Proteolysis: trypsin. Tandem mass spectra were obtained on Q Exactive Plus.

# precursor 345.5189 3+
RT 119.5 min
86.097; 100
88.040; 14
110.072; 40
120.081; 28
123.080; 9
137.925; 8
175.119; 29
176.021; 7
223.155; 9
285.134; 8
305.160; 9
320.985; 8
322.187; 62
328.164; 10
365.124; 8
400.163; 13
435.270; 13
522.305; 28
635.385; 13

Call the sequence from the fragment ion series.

The neutral mass is 1033.535 Da for the 3+ precursor at m/z 345.5189.

y series from the C-terminal end, starting value H2O + H+ (19.018):
y1 175.119: +156.101 = R
y2 322.187: +147.068 = F
y3 435.270: +113.083 = L/I
y4 522.305: +87.035 = S
y5 635.385: +113.080 = L/I
Gap from the last y ion to MH+: 399.16 = a gap, left open

So far the sequence reads [399.16 Da]LSLFR, with masses in place of the unread parts. Each L may be isoleucine.

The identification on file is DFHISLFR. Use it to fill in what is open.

The gap of 399.16 is DFH, calculated 399.154.
The whole peptide comes to 1033.535 Da, against 1033.535 measured.

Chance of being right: 99%
Matched peaks: 175.119 [y1], 322.187 [y2], 435.270 [y3], 522.305 [y4], 635.385 [y5], 400.163 [b3], 305.160 [y2-NH3], 88.040 [a1], 285.134 [int. FH], 86.097 [immonium L/I], 110.072 [immonium H], 120.081 [immonium F]